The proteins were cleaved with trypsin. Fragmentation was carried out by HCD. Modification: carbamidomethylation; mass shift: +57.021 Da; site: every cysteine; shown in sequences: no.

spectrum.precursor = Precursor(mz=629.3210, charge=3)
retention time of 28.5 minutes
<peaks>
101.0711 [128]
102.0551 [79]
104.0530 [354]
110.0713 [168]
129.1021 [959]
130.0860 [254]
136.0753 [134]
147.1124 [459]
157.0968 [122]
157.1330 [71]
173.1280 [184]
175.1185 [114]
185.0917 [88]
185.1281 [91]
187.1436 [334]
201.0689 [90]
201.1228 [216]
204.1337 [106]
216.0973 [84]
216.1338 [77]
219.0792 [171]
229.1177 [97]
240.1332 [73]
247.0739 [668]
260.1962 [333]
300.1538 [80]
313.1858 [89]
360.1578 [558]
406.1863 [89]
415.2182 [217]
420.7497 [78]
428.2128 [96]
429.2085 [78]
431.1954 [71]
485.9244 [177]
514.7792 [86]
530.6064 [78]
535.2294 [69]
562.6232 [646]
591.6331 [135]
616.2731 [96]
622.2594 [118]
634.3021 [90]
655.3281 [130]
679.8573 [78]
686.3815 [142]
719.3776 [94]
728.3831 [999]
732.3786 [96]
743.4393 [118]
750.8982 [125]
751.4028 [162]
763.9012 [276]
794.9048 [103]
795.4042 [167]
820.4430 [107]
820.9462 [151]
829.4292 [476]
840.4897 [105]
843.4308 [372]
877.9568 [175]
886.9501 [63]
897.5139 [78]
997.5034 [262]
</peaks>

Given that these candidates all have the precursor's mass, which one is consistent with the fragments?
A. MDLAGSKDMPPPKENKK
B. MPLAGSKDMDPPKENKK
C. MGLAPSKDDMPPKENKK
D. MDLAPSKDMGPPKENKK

D fits best. Tally of matched b and y ions: 11 for A, 6 for B, 5 for C and 14 for D.

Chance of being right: 99%
Marked peaks:
mz,ion
102.0551,immonium E
104.0530,immonium M
129.1021,y1-H2O
130.0860,y1-NH3
147.1124,y1
219.0792,a2
247.0739,b2
300.1538,DLA internal
313.1858,PSK internal
360.1578,b3
420.7497,y7 2+
428.2128,PSKD internal
431.1954,b4
514.7792,y9 2+
616.2731,PSKDMG internal
679.8573,y12 2+
719.3776,y13-H2O 2+
728.3831,y13 2+
743.4393,y6
763.9012,y14 2+
820.4430,y15 2+
820.9462,y15 2+ isotope
840.4897,y7
877.9568,y16 2+
897.5139,y8